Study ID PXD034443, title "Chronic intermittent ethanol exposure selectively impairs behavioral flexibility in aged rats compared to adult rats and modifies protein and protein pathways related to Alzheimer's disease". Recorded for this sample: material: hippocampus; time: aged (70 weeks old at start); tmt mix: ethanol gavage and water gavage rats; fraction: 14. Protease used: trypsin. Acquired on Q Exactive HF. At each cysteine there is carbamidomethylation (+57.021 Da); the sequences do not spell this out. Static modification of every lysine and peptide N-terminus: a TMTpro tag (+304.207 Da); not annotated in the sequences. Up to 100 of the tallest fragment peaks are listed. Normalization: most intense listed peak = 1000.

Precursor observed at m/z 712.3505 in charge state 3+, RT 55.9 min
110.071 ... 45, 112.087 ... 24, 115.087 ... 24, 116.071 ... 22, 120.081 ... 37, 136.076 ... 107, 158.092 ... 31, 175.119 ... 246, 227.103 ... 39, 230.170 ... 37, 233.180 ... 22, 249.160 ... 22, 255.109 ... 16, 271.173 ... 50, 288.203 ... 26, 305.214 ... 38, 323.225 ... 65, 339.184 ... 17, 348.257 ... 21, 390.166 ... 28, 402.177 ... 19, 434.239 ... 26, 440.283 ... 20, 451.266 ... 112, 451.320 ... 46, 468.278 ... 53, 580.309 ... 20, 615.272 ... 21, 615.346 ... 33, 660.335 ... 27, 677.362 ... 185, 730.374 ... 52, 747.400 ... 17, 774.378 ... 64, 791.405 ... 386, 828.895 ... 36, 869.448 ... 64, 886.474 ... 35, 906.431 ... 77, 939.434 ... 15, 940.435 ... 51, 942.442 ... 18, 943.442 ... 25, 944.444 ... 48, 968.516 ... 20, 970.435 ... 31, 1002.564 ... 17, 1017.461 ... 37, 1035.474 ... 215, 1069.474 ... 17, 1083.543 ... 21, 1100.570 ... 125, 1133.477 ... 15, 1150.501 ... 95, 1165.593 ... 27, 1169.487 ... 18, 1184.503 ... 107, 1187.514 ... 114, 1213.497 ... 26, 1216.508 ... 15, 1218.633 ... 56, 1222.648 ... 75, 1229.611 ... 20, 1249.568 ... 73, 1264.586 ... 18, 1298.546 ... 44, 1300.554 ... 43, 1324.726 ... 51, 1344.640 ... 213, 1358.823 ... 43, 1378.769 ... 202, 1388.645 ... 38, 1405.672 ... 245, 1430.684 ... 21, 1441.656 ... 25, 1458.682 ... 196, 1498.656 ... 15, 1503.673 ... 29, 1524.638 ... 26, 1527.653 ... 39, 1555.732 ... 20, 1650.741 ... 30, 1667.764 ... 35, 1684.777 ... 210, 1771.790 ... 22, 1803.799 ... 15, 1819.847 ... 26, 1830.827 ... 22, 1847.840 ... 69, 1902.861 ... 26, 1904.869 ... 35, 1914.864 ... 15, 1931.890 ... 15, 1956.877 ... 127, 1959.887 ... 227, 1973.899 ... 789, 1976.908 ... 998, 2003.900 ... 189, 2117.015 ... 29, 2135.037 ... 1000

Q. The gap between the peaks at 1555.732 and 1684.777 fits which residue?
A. The distance between the peaks is 129.045, which fits the residue mass of glutamate (E), 129.043.

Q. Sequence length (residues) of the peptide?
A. A total of 14 residues.

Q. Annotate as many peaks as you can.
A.
ion	m/z
y1 +R	175.119
y2 +L	288.203
y3 +Y	451.266
y4 +E	580.309
y5 +P	677.362
y5^2	339.184
y6 +N	791.405
y7 +N[Deamidated]	906.431
y8 +E	1035.474
y9 +D	1150.501
y10 +V	1249.568
y11 +R	1405.672
y13 +FD	1667.764
b1 +Y	468.278
b2 +F	615.346
b3 +D	730.374
b4 +R	886.474
b6 +VD	1100.570
b7 +E	1229.611
b8 +N[Deamidated]	1344.640
b9 +N	1458.682
b10 +P	1555.732
b11 +E	1684.777
b12 +Y	1847.840
y1-17	158.092
y3-17	434.239
y5-17	660.335
y6-17	774.378
y8-18	1017.461
y9-17	1133.477
y11-17	1388.645
y12-17	1503.673
y13-17	1650.741
b4-17	869.448
b5-17	968.516
b6-17	1083.543
b9-17	1441.656
b12-17	1830.827
a1	440.283
a9	1430.684
a12	1819.847
parent	2135.037
internal PEY	390.166
immonium R-17	112.087
immonium F	120.081
immonium Y	136.076
intact tag	305.214

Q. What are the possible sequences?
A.
  YFDRVDEN[Deamidated]NPEYLR - 0.99

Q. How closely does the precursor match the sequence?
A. Referenced to the computed m/z of 712.3503, the error is +0.2 ppm.

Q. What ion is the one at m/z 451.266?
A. m/z 451.266 is labelled y3, which refers to the last 3 residues (YLR), charge 1+.